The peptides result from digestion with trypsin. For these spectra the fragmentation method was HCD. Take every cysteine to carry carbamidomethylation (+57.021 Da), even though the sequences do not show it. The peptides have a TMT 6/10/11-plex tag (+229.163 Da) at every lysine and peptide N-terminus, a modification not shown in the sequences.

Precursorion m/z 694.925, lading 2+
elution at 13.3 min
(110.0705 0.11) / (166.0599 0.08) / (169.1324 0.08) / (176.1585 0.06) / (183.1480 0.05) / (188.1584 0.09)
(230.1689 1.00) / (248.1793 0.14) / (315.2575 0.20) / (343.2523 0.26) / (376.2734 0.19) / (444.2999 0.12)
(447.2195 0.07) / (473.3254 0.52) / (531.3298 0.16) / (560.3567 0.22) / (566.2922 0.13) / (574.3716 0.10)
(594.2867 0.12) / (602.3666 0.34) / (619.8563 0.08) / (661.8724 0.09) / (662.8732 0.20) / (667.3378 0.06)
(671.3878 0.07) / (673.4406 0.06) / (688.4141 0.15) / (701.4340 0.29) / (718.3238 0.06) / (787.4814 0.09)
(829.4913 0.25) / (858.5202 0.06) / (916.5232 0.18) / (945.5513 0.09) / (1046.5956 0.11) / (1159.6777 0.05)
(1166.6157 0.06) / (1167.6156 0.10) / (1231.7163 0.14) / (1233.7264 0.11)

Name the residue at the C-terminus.
Residue: lysine (K).

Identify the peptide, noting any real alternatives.
LTSAVQSPK
Match probability: 0.99
Not ruled out: none

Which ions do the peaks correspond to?
ion	m/z
whole tag	230.1689
y2	473.3254
b4	602.3666
b5	701.4340
b1	343.2523
b6	829.4913
y3	560.3567
a1	315.2575
y1	376.2734
b7	916.5232
b3	531.3298
y4	688.4141
b2	444.2999
y8	1046.5956
a4	574.3716
y5	787.4814
y7	945.5513
y4-NH3	671.3878
a5	673.4406
y6	858.5202

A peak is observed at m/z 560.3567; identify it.
The ion at m/z 560.3567 is y3, corresponding to the last 3 residues (SPK), charge 1+.

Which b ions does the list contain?
b1, b2, b3, b4, b5, b6 and b7.

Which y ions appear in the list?
y1, y2, y3, y4, y5, y6, y7 and y8.

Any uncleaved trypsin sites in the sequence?
None were missed.